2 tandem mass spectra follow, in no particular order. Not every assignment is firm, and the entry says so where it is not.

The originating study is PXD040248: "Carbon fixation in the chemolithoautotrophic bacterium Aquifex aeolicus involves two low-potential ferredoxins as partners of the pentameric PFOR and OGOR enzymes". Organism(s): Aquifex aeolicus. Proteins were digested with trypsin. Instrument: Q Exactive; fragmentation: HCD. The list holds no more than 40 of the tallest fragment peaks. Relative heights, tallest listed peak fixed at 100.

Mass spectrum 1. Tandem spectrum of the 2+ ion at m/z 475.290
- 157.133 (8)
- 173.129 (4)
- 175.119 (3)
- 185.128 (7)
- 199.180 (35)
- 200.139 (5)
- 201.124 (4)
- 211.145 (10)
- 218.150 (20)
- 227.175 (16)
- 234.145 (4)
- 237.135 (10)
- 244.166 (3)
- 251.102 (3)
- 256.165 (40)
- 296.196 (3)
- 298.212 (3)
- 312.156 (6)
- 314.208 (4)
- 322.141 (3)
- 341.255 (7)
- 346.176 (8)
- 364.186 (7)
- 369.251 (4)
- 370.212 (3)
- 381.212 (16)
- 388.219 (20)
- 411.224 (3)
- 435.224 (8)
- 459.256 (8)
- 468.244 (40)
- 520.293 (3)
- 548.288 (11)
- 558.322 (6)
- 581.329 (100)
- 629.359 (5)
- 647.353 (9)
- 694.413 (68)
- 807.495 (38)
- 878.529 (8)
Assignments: 157.133 [int(AL-CO)]; 185.128 [int(AL)]; 199.180 [int(LI-CO)]; 200.139 [y2-H2O]; 201.124 [y2-NH3]; 218.150 [y2]; 227.175 [int(LI)]; 251.102 [int(SY)]; 256.165 [b3]; 296.196 [int(ILS-H2O)]; 298.212 [int(ALI)]; 314.208 [int(ILS)]; 322.141 [int(SYA)]; 341.255 [a4]; 364.186 [y3-NH3]; 369.251 [b4]; 381.212 [y3]; 435.224 [int(LSYA)]; 468.244 [y4]; 581.329 [y5]; 694.413 [y6]; 807.495 [y7]; 878.529 [y8]
Leading candidate: AALILSYAK (99%)
Formula: C45H76N10O12
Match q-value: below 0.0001

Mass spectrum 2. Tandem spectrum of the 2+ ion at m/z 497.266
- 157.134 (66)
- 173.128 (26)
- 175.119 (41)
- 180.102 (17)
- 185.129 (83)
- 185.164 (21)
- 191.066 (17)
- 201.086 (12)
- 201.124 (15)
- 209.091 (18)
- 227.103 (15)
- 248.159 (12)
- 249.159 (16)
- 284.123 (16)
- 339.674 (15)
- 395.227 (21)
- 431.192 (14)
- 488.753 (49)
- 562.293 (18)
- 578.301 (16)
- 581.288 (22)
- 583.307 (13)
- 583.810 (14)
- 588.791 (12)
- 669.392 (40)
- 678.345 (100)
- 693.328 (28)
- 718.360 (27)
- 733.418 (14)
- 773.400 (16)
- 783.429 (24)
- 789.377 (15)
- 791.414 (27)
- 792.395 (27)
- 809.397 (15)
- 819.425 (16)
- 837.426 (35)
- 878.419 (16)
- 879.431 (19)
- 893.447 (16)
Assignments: 175.119 [y1]; 488.753 [prec-NH3++]; 562.293 [b4]; 791.414 [a6]; 819.425 [b6]; 837.426 [y6]
Leading candidate: RYIEWAR (60%); or VTVDQFQR as its M+1 isotope (10%)